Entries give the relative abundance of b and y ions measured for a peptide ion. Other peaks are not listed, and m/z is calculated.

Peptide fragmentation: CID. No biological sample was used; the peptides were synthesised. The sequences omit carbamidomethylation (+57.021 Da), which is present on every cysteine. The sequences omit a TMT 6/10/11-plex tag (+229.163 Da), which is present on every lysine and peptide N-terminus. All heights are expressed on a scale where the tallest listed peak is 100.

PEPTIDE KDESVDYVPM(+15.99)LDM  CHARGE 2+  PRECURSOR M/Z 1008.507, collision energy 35
525.205   2 (y(4))
566.816   13 (b(6)(2+))
587.428   4 (b(1))
622.258   46 (y(5))
648.348   11 (b(7)(2+))
697.882   16 (b(8)(2+))
702.455   9 (b(2))
721.326   3 (y(6))
746.408   9 (b(9)(2+))
819.926   27 (b(10)(2+))
831.498   3 (b(3))
876.468   12 (b(11)(2+))
884.389   5 (y(7))
918.530   3 (b(4))
933.982   50 (b(12)(2+))
1017.598   4 (b(5))
1132.625   36 (b(6))
1295.688   16 (b(7))
1314.559   1 (y(11))
1394.757   100 (b(8))
1429.586   2 (y(12))
1491.810   2 (b(9))

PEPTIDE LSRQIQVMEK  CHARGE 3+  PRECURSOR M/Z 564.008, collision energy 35
293.697   19 (b(3)(2+))
343.254   19 (b(1))
357.727   19 (b(4)(2+))
376.276   67 (y(1))
414.269   19 (b(5)(2+))
430.286   14 (b(2))
432.247   10 (y(5)(2+))
478.298   95 (b(6)(2+))
488.789   10 (y(6)(2+))
505.318   71 (y(2))
527.832   52 (b(7)(2+))
552.818   33 (y(7)(2+))
586.387   19 (b(3))
593.352   33 (b(8)(2+))
636.359   100 (y(3))
657.874   67 (b(9)(2+))
674.384   38 (y(9)(2+))
735.427   57 (y(4))
827.530   5 (b(5))
863.486   14 (y(5))
955.589   10 (b(6))
976.570   5 (y(6))
1054.657   5 (b(7))
1104.628   5 (y(7))
1185.698   5 (b(8))
1314.740   5 (b(9))

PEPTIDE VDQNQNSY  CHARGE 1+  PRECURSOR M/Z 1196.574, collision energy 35
444.266   88 (b(2))
572.324   27 (b(3))
625.258   3 (y(5))
686.367   45 (b(4))
753.316   4 (y(6))
814.426   71 (b(5))
868.343   2 (y(7))
928.469   100 (b(6))
1015.501   92 (b(7))

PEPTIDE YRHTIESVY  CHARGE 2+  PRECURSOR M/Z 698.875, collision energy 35
281.150   2 (y(2))
368.182   1 (y(3))
393.234   2 (b(1))
394.224   4 (b(4)(2+))
450.766   10 (b(5)(2+))
497.224   3 (y(4))
515.288   68 (b(6)(2+))
549.335   56 (b(2))
558.804   100 (b(7)(2+))
608.338   87 (b(8)(2+))
610.308   4 (y(5))
686.394   4 (b(3))
787.441   4 (b(4))
848.415   4 (y(7))
900.525   5 (b(5))
1004.516   3 (y(8))
1029.568   5 (b(6))
1116.600   4 (b(7))
1215.668   2 (b(8))

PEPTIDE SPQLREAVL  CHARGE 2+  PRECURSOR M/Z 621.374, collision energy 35
231.170   3 (y(2))
317.202   28 (b(1))
406.253   14 (b(5)(2+))
463.277   11 (y(8)(2+))
470.774   16 (b(6)(2+))
506.293   48 (b(7)(2+))
542.314   67 (b(3))
555.827   100 (b(8)(2+))
587.351   4 (y(5))
655.398   15 (b(4))
700.435   4 (y(6))
811.499   1 (b(5))
828.494   1 (y(7))
925.547   66 (y(8))
1011.578   4 (b(7))
1110.647   1 (b(8))

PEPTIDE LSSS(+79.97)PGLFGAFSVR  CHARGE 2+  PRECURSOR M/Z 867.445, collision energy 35
343.254   8 (b(1))
361.219   2 (y(3))
430.286   7 (b(2))
477.264   1 (y(9)(2+))
508.288   3 (y(4))
517.318   3 (b(3))
579.325   3 (y(5))
609.289   1 (y(11)(2+))
636.346   11 (y(6))
684.317   4 (b(4))
696.321   5 (y(13)(2+))
781.369   2 (b(5))
783.415   16 (y(7))
838.391   10 (b(6))
896.499   5 (y(8))
951.475   7 (b(7))
953.520   2 (y(9))
1050.573   100 (y(10))
1098.543   5 (b(8))
1155.565   2 (b(9))
1217.571   3 (y(11))
1226.602   2 (b(10))
1304.604   2 (y(12))
1373.670   2 (b(11))
1391.635   4 (y(13))
1559.771   1 (b(13))

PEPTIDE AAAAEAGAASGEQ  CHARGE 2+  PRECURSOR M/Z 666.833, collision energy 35
276.119   7 (y(2))
301.207   6 (b(1))
333.140   16 (y(3))
372.244   9 (b(2))
420.173   59 (y(4))
443.282   17 (b(3))
491.210   55 (y(5))
514.319   20 (b(4))
562.247   14 (y(6))
619.268   39 (y(7))
643.361   51 (b(5))
690.305   23 (y(8))
714.398   32 (b(6))
771.420   16 (b(7))
819.348   16 (y(9))
842.457   68 (b(8))
890.385   14 (y(10))
913.494   100 (b(9))
961.422   4 (y(11))
1000.526   57 (b(10))
1032.459   4 (y(12))
1057.548   17 (b(11))
1186.590   61 (b(12))

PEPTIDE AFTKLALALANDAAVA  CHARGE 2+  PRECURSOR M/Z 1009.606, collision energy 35
301.207   1 (b(1))
637.915   11 (b(8)(2+))
694.458   10 (b(9)(2+))
729.976   4 (b(10)(2+))
786.997   8 (b(11)(2+))
815.426   4 (y(9))
844.511   43 (b(12)(2+))
859.506   4 (y(15)(2+))
880.030   49 (b(13)(2+))
906.581   2 (b(4))
915.548   100 (b(14)(2+))
965.082   98 (b(15)(2+))
1090.703   4 (b(6))
1203.786   5 (b(7))
1274.824   5 (b(8))
1387.908   5 (b(9))
1458.945   4 (b(10))

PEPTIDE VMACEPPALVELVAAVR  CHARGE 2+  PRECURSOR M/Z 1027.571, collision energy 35
329.239   9 (b(1))
416.262   2 (y(4))
460.279   13 (b(2))
515.330   1 (y(5))
531.316   12 (b(3))
617.880   3 (y(12)(2+))
628.414   7 (y(6))
691.347   17 (b(4))
757.457   4 (y(7))
820.389   65 (b(5))
856.525   4 (y(8))
917.442   6 (b(6))
969.609   3 (y(9))
1040.646   2 (y(10))
1085.532   5 (b(8))
1137.699   8 (y(11))
1198.616   4 (b(9))
1234.752   100 (y(12))
1297.685   4 (b(10))
1363.794   12 (y(13))
1426.727   6 (b(11))
1523.825   16 (y(14))
1539.811   2 (b(12))
1594.862   14 (y(15))
1638.880   3 (b(13))
1709.917   2 (b(14))
1725.903   19 (y(16))
1780.954   1 (b(15))
1880.022   2 (b(16))

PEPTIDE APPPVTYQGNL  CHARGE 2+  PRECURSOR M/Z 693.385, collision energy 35
246.145   4 (y(2))
301.207   91 (b(1))
303.166   9 (y(3))
398.260   6 (b(2))
431.225   33 (y(4))
592.366   50 (b(4))
594.288   43 (y(5))
792.482   93 (b(6))
794.404   2 (y(7))
955.545   100 (b(7))
988.510   2 (y(9))
1083.604   30 (b(8))
1085.563   74 (y(10))
1140.625   13 (b(9))

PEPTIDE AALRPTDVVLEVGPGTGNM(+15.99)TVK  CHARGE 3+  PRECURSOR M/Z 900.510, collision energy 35
475.344   4 (y(2))
477.782   4 (b(7)(2+))
485.328   4 (b(3))
498.273   4 (y(7)(2+))
576.392   100 (y(3))
576.851   21 (b(9)(2+))
641.430   4 (b(4))
717.877   4 (y(12)(2+))
723.427   7 (y(4))
774.419   14 (y(13)(2+))
824.485   4 (b(14)(2+))
839.530   11 (b(6))
852.996   7 (b(15)(2+))
903.520   25 (b(16)(2+))
931.001   4 (y(16)(2+))
932.031   25 (b(17)(2+))
989.052   25 (b(18)(2+))
995.539   21 (y(7))
1030.051   4 (y(18)(2+))
1052.561   14 (y(8))
1053.625   14 (b(8))
1062.570   11 (b(19)(2+))
1108.101   4 (y(19)(2+))
1113.094   11 (b(20)(2+))
1149.614   71 (y(9))
1152.694   21 (b(9))
1162.628   21 (b(21)(2+))
1164.643   4 (y(20)(2+))
1200.162   7 (y(21)(2+))
1206.635   86 (y(10))
1265.778   21 (b(10))
1305.703   21 (y(11))
1394.820   39 (b(11))
1434.746   7 (y(12))
1493.889   68 (b(12))
1550.910   64 (b(13))
1745.967   7 (y(15))